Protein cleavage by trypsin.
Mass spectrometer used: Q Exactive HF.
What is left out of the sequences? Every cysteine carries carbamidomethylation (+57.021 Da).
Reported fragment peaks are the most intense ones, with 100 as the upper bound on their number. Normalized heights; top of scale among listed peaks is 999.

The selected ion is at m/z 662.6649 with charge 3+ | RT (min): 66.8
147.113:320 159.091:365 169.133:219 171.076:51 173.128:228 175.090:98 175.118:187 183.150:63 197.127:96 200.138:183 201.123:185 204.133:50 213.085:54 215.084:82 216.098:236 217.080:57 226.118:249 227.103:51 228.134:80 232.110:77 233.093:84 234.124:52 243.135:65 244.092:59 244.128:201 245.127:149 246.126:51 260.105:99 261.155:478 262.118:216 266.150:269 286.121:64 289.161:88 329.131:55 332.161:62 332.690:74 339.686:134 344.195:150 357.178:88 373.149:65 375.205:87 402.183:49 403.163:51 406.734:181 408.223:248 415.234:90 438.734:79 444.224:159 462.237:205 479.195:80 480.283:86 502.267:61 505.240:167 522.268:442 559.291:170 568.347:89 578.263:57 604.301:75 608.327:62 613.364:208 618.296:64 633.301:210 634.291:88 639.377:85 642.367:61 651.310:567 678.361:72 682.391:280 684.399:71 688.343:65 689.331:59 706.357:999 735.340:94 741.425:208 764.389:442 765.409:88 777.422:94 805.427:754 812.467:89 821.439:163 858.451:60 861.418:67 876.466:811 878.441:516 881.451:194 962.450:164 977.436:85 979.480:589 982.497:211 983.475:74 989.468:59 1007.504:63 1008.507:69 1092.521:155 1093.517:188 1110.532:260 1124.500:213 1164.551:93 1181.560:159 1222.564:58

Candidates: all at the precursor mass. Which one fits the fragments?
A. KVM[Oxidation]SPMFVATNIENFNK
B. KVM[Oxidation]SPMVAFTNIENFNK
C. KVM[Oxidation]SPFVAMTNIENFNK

Choice C (KVM[Oxidation]SPFVAMTNIENFNK). Matches (b and y ions) = 12 for A, 12 for B and 18 for C.

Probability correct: 0.99
Fragment matches: 147.113 (y_1), 261.155 (y_2), 408.223 (y_3), 522.268 (y_4), 651.310 (y_5), 764.389 (y_6), 878.441 (y_7), 979.480 (y_8), 1110.532 (y_9), 1181.560 (y_10), 375.205 (b_3), 462.237 (b_4), 559.291 (b_5), 706.357 (b_6), 805.427 (b_7), 876.466 (b_8), 438.734 (b_8(2+)), 1007.504 (b_9), 244.128 (y_2-NH3), 505.240 (y_4-NH3), 633.301 (y_5-H2O), 634.291 (y_5-NH3), 861.418 (y_7-NH3), 962.450 (y_8-NH3), 1092.521 (y_9-H2O), 1164.551 (y_10-NH3), 444.224 (b_4-H2O), 688.343 (b_6-H2O), 689.331 (b_6-NH3), 741.425 (b_7-CH4SO), 812.467 (b_8-CH4SO), 858.451 (b_8-H2O), 678.361 (a_6), 200.138 (NI-CO internal), 215.084 (MT-H2O internal), 216.098 (TN internal), 228.134 (NI internal), 233.093 (MT internal), 234.124 (NF-CO internal), 243.135 (IE internal), 244.092 (EN internal), 245.127 (PF internal), 262.118 (NF internal), 332.161 (SPF internal), 344.195 (PFV internal), 357.178 (NIE internal), 415.234 (PFVA internal), 479.195 (M[Oxidation]SPF internal), 1008.507 (b_9 isotope), 1093.517 (y_9-H2O isotope)